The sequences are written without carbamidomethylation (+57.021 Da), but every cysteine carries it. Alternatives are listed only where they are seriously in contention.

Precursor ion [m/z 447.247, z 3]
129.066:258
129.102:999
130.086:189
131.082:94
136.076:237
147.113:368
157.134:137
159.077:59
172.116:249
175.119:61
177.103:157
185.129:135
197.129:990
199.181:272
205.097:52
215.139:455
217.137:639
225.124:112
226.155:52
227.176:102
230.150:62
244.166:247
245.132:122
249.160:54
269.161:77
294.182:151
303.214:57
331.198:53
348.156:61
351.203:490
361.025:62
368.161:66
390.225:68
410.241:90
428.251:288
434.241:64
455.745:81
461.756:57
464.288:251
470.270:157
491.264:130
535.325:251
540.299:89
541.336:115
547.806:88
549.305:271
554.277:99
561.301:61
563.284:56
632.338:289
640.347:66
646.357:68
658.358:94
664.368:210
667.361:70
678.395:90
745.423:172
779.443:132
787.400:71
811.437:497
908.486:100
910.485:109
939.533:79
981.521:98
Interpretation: EIGTKFEALGFK
Confidence: near certain, 99%
Modifications: none | Formula: C63H98N14O18 | Monoisotopic mass: 1338.7184 Da | Protein match: Carbamoyl phosphate synthase large chain (carB, A0AA86E1A4) | Protein positions: 971-982 | Protein's organism: Sulfurospirillum multivorans | Residues the ladder does not order: E1-I2, G3-T4
Peak annotations: y1-H2O (129.102); y7 (811.437); y3 (351.203); a2 (215.139); y1 (147.113); y10(2+) (549.305); y5 (535.325); y4 (464.288); y6 (664.368); y1-NH3 (130.086); y8(2+) (470.270); y2 (294.182); b2-H2O (225.124); b6-H2O (658.358); y10-H2O(2+) (540.299); y8 (939.533); b7-H2O (787.400); y6-H2O (646.357); int(GTKF) (434.241); int(FEA) (348.156); y8-NH3(2+) (461.756)
Looks chimeric with: MLLAMTHLPSPK (3+), giving y2 (244.166); b2 (245.132); y3 (331.198); y4 (428.251); y5 (541.336); y6 (678.395); y7 (779.443); y8 (910.485); y9 (981.521)

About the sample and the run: Species in the dataset: Sulfurospirillum multivorans and Sulfurospirillum cavolei NBRC 109482. The protease here was trypsin. The mass spectrometer used was Orbitrap Fusion, with HCD as the fragmentation method.